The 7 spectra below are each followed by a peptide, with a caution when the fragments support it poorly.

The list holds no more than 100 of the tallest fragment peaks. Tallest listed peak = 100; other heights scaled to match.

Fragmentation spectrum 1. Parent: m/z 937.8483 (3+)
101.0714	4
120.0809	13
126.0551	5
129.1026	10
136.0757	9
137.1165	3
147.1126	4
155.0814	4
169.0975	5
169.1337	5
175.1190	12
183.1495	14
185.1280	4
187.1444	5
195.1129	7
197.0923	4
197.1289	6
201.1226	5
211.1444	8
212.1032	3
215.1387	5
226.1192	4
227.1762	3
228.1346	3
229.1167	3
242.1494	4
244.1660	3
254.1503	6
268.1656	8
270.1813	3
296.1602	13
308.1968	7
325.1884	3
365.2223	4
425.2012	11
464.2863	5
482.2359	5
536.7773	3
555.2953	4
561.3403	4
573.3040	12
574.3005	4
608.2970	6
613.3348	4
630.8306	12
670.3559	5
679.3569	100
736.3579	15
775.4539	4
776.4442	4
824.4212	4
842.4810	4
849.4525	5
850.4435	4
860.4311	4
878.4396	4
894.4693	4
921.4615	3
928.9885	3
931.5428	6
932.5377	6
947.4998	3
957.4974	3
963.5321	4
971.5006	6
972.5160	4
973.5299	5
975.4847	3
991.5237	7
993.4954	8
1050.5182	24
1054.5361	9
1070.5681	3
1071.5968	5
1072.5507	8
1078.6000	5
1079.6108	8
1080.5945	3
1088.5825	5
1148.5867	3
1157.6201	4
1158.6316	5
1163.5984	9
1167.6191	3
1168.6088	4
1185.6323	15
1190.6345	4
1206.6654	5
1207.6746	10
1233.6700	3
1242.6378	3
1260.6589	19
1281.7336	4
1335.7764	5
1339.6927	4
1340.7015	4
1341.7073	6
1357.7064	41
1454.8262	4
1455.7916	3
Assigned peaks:
m/z 120.0809: imm. F
m/z 129.1026: a2
m/z 155.0814: int. PG
m/z 175.1190: y1
m/z 183.1495: int. LP-CO
m/z 187.1444: int. TL-CO
m/z 195.1129: int. PP
m/z 197.1289: int. TL-H2O
m/z 201.1226: int. SL
m/z 211.1444: int. LP
m/z 215.1387: int. TL
m/z 228.1346: int. LGG
m/z 242.1494: int. LGA
m/z 268.1656: int. GLP
m/z 270.1813: b3
m/z 308.1968: int. LPP
m/z 325.1884: int. PLGG
m/z 464.2863: b5
m/z 561.3403: b6
m/z 573.3040: y13-H2O 2+
m/z 608.2970: y6
m/z 613.3348: int. PPGFTL
m/z 630.8306: y14 2+
m/z 670.3559: y15-H2O 2+
m/z 679.3569: y15 2+
m/z 736.3579: y8
m/z 842.4810: b9
m/z 975.4847: y11-H2O
m/z 993.4954: y11
m/z 1050.5182: y12
m/z 1163.5984: y13
m/z 1242.6378: y14-H2O
m/z 1260.6589: y14
m/z 1339.6927: y15-H2O
m/z 1340.7015: y15-H2O isotope
m/z 1341.7073: y15-H2O 2nd isotope
m/z 1357.7064: y15
Likeliest peptide: VGLPPPPPSPPGFTLPPLGGSLGAGTSTSR 90%
Elemental formula: C128H203N33O38; Precursor mass error: +9.4 ppm; Protein match: Mitochondrial import receptor subunit TOM40 homolog (TOMM40, O96008); Location: 23-52; Order not shown by the fragments: V1-L3, P7-S9, P10-L15, G20-L22, G23-A24, G25-S29

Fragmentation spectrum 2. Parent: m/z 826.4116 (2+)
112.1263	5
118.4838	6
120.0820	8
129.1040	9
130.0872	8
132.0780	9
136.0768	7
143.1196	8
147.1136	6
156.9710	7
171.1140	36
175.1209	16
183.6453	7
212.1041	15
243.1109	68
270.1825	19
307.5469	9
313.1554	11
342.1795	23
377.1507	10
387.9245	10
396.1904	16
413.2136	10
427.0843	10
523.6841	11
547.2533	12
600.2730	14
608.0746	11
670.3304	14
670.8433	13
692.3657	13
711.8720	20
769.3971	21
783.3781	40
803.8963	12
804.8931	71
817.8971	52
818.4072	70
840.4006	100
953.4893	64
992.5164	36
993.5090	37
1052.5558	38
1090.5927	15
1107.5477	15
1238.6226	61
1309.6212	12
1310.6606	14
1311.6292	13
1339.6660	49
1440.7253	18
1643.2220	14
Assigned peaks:
m/z 143.1196: int. IG-CO
m/z 171.1140: int. IG
m/z 175.1209: y1
m/z 212.1041: b2
m/z 270.1825: int. VIG
m/z 313.1554: b3
m/z 396.1904: b4-H2O
m/z 547.2533: y5
m/z 600.2730: b6
m/z 670.3304: y13 2+
m/z 711.8720: y14-H2O 2+
m/z 769.3971: y15 2+
m/z 783.3781: y7
m/z 817.8971: precursor-NH3 2+
m/z 840.4006: y8
m/z 953.4893: y9
m/z 1052.5558: y10
m/z 1238.6226: y12
m/z 1339.6660: y13
m/z 1440.7253: y14
Likeliest peptide: NPTTGEVIGHVAEGDR 99%
Elemental formula: C68H110N22O26; Precursor mass error: +7.6 ppm; Protein match: Aldehyde dehydrogenase X, mitochondrial (ALDH1B1, P30837); Location: 58-73; Order not shown by the fragments: G5-E6, H10-V11, A12-D15

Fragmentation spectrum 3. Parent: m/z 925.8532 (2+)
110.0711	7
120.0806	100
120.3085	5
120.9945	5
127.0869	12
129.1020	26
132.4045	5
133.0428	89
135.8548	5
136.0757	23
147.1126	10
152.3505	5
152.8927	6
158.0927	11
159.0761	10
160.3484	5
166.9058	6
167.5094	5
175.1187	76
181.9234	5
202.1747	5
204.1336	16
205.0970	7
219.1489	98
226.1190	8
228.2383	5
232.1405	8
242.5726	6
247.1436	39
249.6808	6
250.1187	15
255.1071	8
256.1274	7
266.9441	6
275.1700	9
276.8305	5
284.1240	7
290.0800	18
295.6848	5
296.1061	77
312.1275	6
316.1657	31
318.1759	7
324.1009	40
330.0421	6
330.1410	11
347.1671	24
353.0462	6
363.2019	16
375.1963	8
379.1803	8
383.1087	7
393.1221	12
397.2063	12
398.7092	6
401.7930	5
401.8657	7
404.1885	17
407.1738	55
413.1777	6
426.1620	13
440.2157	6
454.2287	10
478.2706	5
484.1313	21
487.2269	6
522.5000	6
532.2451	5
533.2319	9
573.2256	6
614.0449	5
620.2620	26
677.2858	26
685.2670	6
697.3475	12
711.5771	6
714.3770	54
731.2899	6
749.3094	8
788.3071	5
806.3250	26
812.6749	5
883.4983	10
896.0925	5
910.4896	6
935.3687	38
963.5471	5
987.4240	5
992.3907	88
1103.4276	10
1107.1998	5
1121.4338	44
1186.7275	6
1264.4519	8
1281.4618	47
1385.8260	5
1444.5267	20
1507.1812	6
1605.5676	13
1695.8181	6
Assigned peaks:
m/z 120.0806: imm. F
m/z 133.0428: imm. C(cam)
m/z 136.0757: imm. Y
m/z 219.1489: a2
m/z 232.1405: y2
m/z 247.1436: b2
m/z 290.0800: int. C[Carbamidomethyl]E
m/z 296.1061: int. C[Carbamidomethyl]Y-CO
m/z 324.1009: int. C[Carbamidomethyl]Y
m/z 330.1410: y3-NH3
m/z 347.1671: y3
m/z 379.1803: a3
m/z 404.1885: y4
m/z 407.1738: b3
m/z 484.1313: int. C[Carbamidomethyl]YC[Carbamidomethyl]
m/z 533.2319: y5
m/z 573.2256: y6-NH3
m/z 677.2858: y7
m/z 806.3250: y8
m/z 935.3687: y9
m/z 992.3907: y10
m/z 1103.4276: y11-H2O
m/z 1121.4338: y11
m/z 1281.4618: y12
m/z 1444.5267: y13
Likeliest peptide: FVC[Carbamidomethyl]YC[Carbamidomethyl]EGEESGEGDRG 99%
Elemental formula: C74H107N21O31S2; Precursor mass error: +1.9 ppm; Protein match: Protein PAXX (PAXX, Q9BUH6); Location: 20-35; Order not shown by the fragments: F1-V2, S10-G11, R15-G16

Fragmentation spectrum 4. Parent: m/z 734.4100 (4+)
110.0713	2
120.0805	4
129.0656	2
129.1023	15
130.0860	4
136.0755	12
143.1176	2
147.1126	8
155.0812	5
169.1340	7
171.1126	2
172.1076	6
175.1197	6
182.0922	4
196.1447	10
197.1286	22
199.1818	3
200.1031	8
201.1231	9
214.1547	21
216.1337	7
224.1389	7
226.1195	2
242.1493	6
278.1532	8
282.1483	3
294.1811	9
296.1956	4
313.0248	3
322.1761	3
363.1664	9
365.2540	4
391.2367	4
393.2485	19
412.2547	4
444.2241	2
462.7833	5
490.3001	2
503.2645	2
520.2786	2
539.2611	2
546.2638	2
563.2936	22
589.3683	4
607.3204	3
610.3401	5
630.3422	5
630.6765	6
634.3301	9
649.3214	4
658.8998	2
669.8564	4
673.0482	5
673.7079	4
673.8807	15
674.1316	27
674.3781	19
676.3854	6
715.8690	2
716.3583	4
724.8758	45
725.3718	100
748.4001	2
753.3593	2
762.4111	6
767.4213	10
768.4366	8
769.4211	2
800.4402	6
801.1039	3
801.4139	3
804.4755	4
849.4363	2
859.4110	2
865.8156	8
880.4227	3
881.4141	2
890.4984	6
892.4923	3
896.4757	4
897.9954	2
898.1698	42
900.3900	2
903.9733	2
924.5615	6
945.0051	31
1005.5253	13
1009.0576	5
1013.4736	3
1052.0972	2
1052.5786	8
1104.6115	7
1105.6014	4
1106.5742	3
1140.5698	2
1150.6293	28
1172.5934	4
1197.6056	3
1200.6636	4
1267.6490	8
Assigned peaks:
m/z 129.0656: y1-H2O
m/z 200.1031: y2-H2O
m/z 214.1547: a2
m/z 224.1389: b2-H2O
m/z 242.1493: b2
m/z 322.1761: b3-NH3
m/z 1200.6636: y22 2+
Likeliest peptide: QLPPVVPVSKPGALRRSLSRSM[Oxidation]SQEAQ 60%

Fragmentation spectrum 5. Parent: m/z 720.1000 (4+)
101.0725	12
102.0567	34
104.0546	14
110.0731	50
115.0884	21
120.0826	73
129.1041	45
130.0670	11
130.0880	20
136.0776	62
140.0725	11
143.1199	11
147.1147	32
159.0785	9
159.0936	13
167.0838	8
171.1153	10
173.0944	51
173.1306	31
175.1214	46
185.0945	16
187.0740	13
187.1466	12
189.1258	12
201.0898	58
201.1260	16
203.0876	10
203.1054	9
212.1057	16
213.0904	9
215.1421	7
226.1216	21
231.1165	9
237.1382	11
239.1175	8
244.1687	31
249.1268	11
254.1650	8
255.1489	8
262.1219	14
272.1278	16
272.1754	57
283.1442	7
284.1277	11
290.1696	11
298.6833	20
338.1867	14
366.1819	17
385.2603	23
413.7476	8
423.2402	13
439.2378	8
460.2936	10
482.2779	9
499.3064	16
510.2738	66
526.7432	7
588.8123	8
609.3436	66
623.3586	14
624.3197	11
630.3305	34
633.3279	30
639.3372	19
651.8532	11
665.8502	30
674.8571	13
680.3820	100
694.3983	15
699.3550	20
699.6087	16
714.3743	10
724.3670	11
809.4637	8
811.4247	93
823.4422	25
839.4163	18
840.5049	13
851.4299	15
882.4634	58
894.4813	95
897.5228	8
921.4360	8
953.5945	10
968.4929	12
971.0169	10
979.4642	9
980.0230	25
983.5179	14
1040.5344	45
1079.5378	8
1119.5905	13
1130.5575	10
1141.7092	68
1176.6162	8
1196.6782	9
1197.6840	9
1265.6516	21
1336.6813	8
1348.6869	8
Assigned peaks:
m/z 101.0725: imm. Q
m/z 102.0567: imm. E
m/z 104.0546: imm. M
m/z 110.0731: imm. H
m/z 120.0826: imm. F
m/z 175.1214: y1
m/z 213.0904: a2
m/z 272.1278: int. AEA
m/z 283.1442: int. PQG
m/z 423.2402: y3
m/z 510.2738: y4
m/z 609.3436: y5
m/z 624.3197: y12-H2O 2+
m/z 633.3279: y12 2+
m/z 680.3820: y6
m/z 811.4247: y7
m/z 882.4634: y8
m/z 971.0169: y19-H2O 2+
m/z 980.0230: y19 2+
m/z 983.5179: y9
m/z 1040.5344: y10
m/z 1265.6516: y12
m/z 1336.6813: y13
Likeliest peptide: [Gln->pyro-Glu]-QEQGHRAEATTLHVAPQGTAMAVSTFR 90%
Elemental formula: C122H193N39O40S; Precursor mass error: -9.7 ppm; Protein match: Complement component C8 gamma chain (C8G, P07360); Location: 64-90; Order not shown by the fragments: Q1-E8, A9-V14, P16-Q17, T25-F26

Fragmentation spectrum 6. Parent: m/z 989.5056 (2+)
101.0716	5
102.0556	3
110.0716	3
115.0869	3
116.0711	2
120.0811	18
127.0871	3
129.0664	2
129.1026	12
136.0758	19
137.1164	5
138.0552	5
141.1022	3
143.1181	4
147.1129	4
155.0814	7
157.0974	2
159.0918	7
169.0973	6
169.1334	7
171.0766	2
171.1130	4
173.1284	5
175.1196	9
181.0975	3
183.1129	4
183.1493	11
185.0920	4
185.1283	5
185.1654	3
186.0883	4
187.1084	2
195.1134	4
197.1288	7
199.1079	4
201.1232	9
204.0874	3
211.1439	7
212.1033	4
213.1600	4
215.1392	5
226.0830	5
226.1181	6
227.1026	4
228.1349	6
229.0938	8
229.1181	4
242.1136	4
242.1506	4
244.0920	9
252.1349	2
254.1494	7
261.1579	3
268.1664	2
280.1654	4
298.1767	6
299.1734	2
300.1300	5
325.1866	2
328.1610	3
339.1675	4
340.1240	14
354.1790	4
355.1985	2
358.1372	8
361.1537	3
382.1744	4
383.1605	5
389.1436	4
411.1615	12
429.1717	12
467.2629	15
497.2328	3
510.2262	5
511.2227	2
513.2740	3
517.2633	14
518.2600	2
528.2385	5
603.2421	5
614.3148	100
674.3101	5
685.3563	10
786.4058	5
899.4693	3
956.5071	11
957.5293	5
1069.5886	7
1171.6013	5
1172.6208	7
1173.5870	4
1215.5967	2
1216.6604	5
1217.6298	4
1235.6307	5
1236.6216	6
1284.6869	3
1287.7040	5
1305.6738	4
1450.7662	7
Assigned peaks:
m/z 102.0556: a1
m/z 120.0811: imm. F
m/z 127.0871: int. PG-CO
m/z 136.0758: imm. Y
m/z 141.1022: int. AP-CO
m/z 143.1181: int. AV-CO
m/z 155.0814: int. PG
m/z 169.0973: int. AP
m/z 171.1130: int. AV
m/z 186.0883: int. NA
m/z 195.1134: int. PP
m/z 197.1288: int. LT-H2O
m/z 215.1392: int. LT
m/z 226.0830: b2-H2O
m/z 229.0938: int. NN
m/z 242.1136: int. PGS
m/z 244.0920: b2
m/z 252.1349: int. PPG
m/z 261.1579: int. FL
m/z 300.1300: int. NNA
m/z 339.1675: int. PPGS
m/z 340.1240: b3-H2O
m/z 358.1372: b3
m/z 382.1744: int. YAF
m/z 411.1615: b4-H2O
m/z 429.1717: b4
m/z 467.2629: int. PPGSK
m/z 510.2262: b5-H2O
m/z 511.2227: b5-NH3
m/z 517.2633: y5
m/z 528.2385: b5
m/z 614.3148: y6
m/z 685.3563: y7
m/z 786.4058: y8
m/z 899.4693: y9
m/z 956.5071: y10
m/z 1069.5886: y11
m/z 1216.6604: y12
m/z 1287.7040: y13
m/z 1450.7662: y14
Likeliest peptide: ENNAVYAFLGLTAPPGSKE 99%
Elemental formula: C89H136N22O29; Precursor mass error: +6.2 ppm; Protein match: Adapter SH3BGRL (SH3BGRL, O75368); Location: 87-105; Order not shown by the fragments: E1-N2, P15-E19

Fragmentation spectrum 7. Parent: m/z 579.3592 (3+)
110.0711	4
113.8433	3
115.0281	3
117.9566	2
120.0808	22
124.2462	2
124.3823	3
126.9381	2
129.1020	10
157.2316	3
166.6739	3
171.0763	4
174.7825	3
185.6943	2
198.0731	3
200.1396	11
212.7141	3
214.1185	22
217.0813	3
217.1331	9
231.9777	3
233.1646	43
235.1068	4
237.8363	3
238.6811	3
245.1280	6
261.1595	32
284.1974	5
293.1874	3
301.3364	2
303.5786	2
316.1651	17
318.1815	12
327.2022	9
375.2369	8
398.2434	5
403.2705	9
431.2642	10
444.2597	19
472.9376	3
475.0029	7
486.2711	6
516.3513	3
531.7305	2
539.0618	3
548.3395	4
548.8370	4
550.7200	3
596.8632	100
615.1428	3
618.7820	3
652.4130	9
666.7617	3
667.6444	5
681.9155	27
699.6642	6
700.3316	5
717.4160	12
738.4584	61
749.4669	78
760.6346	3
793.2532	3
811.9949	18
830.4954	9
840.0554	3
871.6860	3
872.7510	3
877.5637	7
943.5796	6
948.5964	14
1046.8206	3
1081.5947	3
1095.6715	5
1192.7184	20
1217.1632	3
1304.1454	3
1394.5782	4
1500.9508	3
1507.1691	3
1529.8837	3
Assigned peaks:
m/z 120.0808: imm. F
m/z 200.1396: int. AK
m/z 217.1331: int. PF-CO
m/z 233.1646: a2
m/z 245.1280: int. PF
m/z 261.1595: b2
m/z 284.1974: int. LGI
m/z 316.1651: int. PFA
m/z 318.1815: int. FLG
m/z 375.2369: y7 2+
m/z 403.2705: a4
m/z 431.2642: b4
m/z 444.2597: int. PFAK
m/z 548.3395: y10 2+
m/z 548.8370: y10 2+ isotope
m/z 596.8632: y11 2+
m/z 652.4130: y6
m/z 681.9155: y13 2+
m/z 738.4584: y14 2+
m/z 749.4669: y7
m/z 811.9949: y15 2+
m/z 877.5637: y8
m/z 948.5964: y9
m/z 1095.6715: y10
m/z 1192.7184: y11
Likeliest peptide: IFLGIPFAKPPLGPLR 99%
Elemental formula: C87H138N20O17; Precursor mass error: +0.5 ppm; Protein match: Liver carboxylesterase 1 (CES1, P23141); Location: 49-64; Order not shown by the fragments: P11-R16

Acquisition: The sample originates from Homo sapiens. Fragmentation was carried out by HCD.